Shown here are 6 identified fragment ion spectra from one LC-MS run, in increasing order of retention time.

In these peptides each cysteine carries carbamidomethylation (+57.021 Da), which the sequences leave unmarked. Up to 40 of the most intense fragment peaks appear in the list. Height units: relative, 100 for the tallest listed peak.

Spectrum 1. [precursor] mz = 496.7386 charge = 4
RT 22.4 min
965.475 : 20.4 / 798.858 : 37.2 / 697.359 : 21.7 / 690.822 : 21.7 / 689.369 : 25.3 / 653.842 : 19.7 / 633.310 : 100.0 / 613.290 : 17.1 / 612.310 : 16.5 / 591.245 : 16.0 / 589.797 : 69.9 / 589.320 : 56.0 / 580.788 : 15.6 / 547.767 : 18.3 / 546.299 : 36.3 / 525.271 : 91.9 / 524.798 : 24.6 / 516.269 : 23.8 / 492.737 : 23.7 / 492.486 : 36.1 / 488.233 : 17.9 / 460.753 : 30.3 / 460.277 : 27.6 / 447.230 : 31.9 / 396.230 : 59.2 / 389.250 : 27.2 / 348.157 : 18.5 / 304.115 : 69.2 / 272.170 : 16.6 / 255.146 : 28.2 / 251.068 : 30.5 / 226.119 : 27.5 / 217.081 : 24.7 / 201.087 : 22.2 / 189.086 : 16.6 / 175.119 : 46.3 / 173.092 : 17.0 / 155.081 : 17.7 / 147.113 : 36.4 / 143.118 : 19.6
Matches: {"M(ox)ATNDVNKEFEYHTIR": 0.90}
Formula: C85H130N24O29S
Theoretical neutral mass: 1982.9156 Da
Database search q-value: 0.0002
Residues the ladder does not order: M1-K8, F10-E11, Y12-H13, T14-I15
Fragment annotation:
- y1+, 175.119
- precursor-NH3++++, 492.486
- y4-NH3++, 255.146
- y3+, 389.250
- y5+, 689.369
- precursor-NH3++++ isotope, 492.737
- y7+, 965.475
- y8++, 547.767
- b2-CH4SO+, 155.081

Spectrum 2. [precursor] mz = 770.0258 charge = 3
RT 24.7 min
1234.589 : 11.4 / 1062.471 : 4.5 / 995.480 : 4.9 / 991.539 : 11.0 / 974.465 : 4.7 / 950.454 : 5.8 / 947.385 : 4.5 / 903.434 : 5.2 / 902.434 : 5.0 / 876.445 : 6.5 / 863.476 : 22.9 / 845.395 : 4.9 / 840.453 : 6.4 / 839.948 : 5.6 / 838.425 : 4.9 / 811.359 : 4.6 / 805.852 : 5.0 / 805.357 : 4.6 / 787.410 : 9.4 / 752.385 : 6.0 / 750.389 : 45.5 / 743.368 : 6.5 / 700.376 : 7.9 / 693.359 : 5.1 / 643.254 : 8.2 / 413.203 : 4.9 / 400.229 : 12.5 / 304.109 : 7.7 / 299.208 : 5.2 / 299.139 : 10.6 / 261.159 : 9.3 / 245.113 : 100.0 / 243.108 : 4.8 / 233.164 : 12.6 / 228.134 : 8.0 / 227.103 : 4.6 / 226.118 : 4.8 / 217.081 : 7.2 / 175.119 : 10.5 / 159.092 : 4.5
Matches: {"VGAVDM(ox)DDQQNQQIGGQYGIR": 0.90}
Formula: C94H150N30O36S
Theoretical neutral mass: 2307.0550 Da
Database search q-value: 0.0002
Residues the ladder does not order: V1-A3, V4-Q9, Q10-Q12, G16-I20
Fragment annotation:
- y7+, 750.389
- y8+, 863.476
- y9+, 991.539
- y1+, 175.119
- b3+, 228.134
- y6+, 693.359
- GGQ internal, 243.108
- b9+, 947.385

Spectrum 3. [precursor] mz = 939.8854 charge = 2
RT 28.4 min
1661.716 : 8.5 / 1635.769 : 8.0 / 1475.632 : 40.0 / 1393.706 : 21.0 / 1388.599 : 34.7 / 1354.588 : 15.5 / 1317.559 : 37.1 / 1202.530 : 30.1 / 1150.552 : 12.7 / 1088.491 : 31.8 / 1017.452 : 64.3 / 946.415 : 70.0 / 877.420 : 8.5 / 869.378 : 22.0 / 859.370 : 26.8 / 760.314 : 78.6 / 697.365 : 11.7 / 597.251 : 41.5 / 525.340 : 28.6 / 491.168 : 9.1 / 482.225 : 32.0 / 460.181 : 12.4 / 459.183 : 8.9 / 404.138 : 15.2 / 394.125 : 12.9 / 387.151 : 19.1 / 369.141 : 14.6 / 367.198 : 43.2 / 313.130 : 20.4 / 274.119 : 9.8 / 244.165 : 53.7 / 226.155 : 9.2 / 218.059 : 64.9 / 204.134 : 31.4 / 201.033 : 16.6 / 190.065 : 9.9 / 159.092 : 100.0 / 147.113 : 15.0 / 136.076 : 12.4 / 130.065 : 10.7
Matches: {"GCWSADNAASVYDDYGK": 0.99}
Formula: C80H111N21O30S
Theoretical neutral mass: 1877.7526 Da
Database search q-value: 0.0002
Residues the ladder does not order: G1-C2, S10-V11
Fragment annotation:
- Imm-W, 159.092
- y6+, 760.314
- y8+, 946.415
- b2+, 218.059
- y9+, 1017.452
- y3+, 367.198
- y5+, 597.251
- y14+, 1475.632
- y12+, 1317.559
- y13+, 1388.599
- y4+, 482.225
- y10+, 1088.491
- y2+, 204.134
- y11+, 1202.530
- b3+, 404.138
- y1+, 147.113
- YDD internal, 394.125
- WSAD internal, 460.181
- Imm-Y, 136.076
- a2+, 190.065
- WS internal, 274.119
- b4+, 491.168
- y15+, 1661.716

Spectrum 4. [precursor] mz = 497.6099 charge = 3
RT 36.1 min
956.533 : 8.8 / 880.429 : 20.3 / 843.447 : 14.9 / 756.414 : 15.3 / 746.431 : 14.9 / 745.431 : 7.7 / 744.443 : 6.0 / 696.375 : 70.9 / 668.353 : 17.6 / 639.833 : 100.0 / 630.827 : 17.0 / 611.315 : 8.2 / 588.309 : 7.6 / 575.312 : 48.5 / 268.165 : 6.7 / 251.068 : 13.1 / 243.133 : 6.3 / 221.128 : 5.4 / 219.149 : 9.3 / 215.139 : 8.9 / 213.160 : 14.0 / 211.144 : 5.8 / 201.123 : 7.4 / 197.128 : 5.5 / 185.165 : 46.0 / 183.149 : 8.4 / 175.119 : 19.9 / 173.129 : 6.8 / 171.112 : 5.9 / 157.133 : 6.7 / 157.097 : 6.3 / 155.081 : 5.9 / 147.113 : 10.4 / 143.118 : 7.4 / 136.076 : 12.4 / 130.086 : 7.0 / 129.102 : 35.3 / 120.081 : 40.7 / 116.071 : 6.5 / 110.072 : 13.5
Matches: {"VLELRPDFFQAR": 0.99}
Formula: C69H107N19O18
Theoretical neutral mass: 1489.8041 Da
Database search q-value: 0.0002
Residues the ladder does not order: L4-R5, P6-D7, F8-A11
Fragment annotation:
- y10++, 639.833
- y11++, 696.375
- y9++, 575.312
- a2+, 185.165
- Imm-F, 120.081
- y7+, 880.429
- y1+, 175.119
- y5+, 668.353
- y10-H2O++, 630.827
- b2+, 213.160
- LE-CO internal, 215.139
- LE internal, 243.133

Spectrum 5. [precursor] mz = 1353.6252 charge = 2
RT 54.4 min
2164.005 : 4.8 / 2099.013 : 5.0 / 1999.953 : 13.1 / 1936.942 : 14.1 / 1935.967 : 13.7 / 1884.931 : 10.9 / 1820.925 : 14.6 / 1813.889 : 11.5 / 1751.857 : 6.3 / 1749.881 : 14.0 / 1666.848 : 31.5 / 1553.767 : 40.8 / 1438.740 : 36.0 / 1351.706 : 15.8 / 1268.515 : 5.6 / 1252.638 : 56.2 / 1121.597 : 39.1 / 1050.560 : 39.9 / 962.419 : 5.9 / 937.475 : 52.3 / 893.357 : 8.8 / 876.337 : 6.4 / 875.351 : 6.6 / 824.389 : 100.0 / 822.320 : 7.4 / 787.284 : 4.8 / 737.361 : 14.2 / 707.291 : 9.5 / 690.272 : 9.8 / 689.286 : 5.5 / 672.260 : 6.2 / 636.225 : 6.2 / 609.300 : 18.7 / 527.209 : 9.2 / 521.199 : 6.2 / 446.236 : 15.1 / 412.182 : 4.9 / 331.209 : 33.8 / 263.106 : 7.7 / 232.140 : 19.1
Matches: {"SVGADNYDAM(ox)LDSVMALISQYDVGR": 0.99}
Formula: C114H180N30O42S2
Theoretical neutral mass: 2705.2313 Da
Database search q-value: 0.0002
Residues the ladder does not order: S1-Y7, G24-R25
Fragment annotation:
- y7+, 824.389
- y11+, 1252.638
- y8+, 937.475
- y14+, 1553.767
- y9+, 1050.560
- y10+, 1121.597
- y13+, 1438.740
- y3+, 331.209
- y15+, 1666.848
- y2+, 232.140
- y5+, 609.300
- y12+, 1351.706
- y4+, 446.236
- y17-CH4SO+, 1820.925
- y6+, 737.361
- y16-CH4SO+, 1749.881
- y18+, 1999.953
- y16+, 1813.889
- y17+, 1884.931
- b7-NH3+, 690.272
- b6-NH3+, 527.209
- b9+, 893.357
- b8+, 822.320
- b9-H2O+, 875.351
- b9-NH3+, 876.337
- b12+, 1268.515
- b7-H2O+, 689.286
- y19-CH4SO+, 2099.013
- b5-H2O+, 412.182

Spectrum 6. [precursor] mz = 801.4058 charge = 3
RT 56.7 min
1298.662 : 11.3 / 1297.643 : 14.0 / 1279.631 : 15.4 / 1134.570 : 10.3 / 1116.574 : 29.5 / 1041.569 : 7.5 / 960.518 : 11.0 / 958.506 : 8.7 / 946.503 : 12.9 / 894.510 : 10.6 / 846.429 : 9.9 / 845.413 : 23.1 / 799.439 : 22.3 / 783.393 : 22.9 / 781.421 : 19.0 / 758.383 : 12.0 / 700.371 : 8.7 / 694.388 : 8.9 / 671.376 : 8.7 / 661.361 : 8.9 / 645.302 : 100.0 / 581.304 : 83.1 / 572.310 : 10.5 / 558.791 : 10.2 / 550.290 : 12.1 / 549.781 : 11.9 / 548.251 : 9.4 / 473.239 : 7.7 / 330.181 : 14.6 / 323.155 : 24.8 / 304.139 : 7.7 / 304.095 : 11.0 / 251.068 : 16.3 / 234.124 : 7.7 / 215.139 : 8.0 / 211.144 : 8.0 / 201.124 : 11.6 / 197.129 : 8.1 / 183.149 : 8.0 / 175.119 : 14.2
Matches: {"VPFLDVQFTSYFLSLPPEM(ox)R": 0.98}
Formula: C114H168N24O31S
Theoretical neutral mass: 2401.2028 Da
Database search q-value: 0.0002
Residues the ladder does not order: V1-P2, F3-D5, T9-S10, P17-M19
Fragment annotation:
- y5+, 645.302
- y5-CH4SO+, 581.304
- b10-H2O+, 1116.574
- y5++, 323.155
- y7+, 845.413
- b7+, 799.439
- b7-H2O+, 781.421
- b11-H2O+, 1279.631
- y1+, 175.119
- b11+, 1297.643
- b8+, 946.503
- y6+, 758.383
- LS internal, 201.124
- y8-CH4SO+, 894.510
- b5+, 572.310
- b10+, 1134.570
- y4+, 548.251
- y6-CH4SO+, 694.388
- PFLDVQ internal, 700.371
- y8+, 958.506
- b6+, 671.376
- b2+, 197.129
- LP internal, 211.144
- LP-CO internal, 183.149
- PFLD internal, 473.239
- y9-CH4SO+, 1041.569

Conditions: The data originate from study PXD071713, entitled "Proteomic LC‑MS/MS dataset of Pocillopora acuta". Source organism: Pocillopora acuta. Sample details: material: whole larvae (pool of 10); time: planula larva. The sample was digested using trypsin. MS2 spectra: HCD, acquired on Q Exactive HF.